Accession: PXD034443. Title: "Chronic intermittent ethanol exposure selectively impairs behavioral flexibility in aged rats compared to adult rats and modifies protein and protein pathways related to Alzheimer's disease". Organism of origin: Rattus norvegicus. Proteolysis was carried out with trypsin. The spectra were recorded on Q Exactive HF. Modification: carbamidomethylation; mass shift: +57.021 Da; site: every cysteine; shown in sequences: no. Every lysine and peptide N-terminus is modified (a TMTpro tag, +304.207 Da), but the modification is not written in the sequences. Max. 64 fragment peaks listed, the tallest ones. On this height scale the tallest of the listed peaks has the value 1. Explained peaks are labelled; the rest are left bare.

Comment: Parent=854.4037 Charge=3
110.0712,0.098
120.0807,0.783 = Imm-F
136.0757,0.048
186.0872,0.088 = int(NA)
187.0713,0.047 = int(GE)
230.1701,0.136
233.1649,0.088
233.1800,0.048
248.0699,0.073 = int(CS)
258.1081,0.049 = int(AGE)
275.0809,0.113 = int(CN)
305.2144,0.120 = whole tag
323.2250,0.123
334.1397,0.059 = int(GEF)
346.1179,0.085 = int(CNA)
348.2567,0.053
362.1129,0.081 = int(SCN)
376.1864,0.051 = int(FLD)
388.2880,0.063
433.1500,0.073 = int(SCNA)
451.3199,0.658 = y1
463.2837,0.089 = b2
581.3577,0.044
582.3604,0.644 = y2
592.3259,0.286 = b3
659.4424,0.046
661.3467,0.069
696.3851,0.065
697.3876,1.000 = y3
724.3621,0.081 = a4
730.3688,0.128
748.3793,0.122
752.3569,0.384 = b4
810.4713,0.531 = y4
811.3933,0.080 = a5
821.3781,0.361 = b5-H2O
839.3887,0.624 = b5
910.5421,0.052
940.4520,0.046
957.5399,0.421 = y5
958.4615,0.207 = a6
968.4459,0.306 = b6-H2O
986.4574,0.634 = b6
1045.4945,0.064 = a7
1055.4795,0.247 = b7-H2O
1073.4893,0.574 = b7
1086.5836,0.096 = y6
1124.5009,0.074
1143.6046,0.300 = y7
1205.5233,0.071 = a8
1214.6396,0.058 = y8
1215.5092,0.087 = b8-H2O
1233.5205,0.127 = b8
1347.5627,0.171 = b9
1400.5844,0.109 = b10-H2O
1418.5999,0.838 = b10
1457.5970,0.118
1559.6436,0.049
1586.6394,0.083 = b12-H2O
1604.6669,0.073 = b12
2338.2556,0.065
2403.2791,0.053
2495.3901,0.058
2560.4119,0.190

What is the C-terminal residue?
That is lysine (K).

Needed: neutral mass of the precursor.
2560.189 Da, found by subtracting 1.00728 from the m/z and multiplying the difference by 3.

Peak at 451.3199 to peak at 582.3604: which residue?
A difference of 131.0405 is observed; it matches methionine (M), residue mass 131.0405.

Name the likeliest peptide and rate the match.
GTECSFSCNAGEFLDMK
Confidence: 0.99
Also possible: none found

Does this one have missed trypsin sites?
Missed cleavages: none.